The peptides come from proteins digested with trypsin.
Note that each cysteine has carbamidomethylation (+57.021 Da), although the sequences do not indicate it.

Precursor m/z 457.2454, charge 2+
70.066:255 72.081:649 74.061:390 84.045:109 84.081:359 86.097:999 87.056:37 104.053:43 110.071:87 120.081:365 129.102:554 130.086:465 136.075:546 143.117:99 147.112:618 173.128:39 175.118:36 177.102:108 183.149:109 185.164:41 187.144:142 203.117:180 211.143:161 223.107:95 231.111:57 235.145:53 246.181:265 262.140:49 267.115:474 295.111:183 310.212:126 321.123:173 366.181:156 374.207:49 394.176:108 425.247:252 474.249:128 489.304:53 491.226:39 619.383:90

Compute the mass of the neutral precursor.
Take the m/z, subtract 1.00728, multiply what remains by 2, and you get 912.476 Da.

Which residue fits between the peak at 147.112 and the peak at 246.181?
The interval measures 99.069 and matches valine (V), residue mass 99.068.

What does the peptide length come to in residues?
Peptide length = 7 residues.

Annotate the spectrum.
147.112 is y1, 246.181 is y2, 619.383 is y5, 295.111 is b2, 129.102 is y1-H2O, 130.086 is y1-NH3, 231.111 is b2-CH4SO, 394.176 is b3-CH4SO, 491.226 is b4-CH4SO, 267.115 is a2, 425.247 is precursor-CH4SO++, 183.149 is internal-PL-CO, 211.143 is internal-PL, 310.212 is internal-PLV, 374.207 is internal-YPL, 70.066 is Imm-P, 72.081 is Imm-V, 84.081 is Imm-K-NH3, 86.097 is Imm-L/I, 104.053 is Imm-M, 120.081 is Imm-F, 136.075 is Imm-Y

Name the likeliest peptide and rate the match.
M[+15.9949]FYPLVK
ID confidence: fairly high
Runners-up: none in contention

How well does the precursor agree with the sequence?
The calculated m/z comes out at 457.2462, for an error of -1.8 ppm.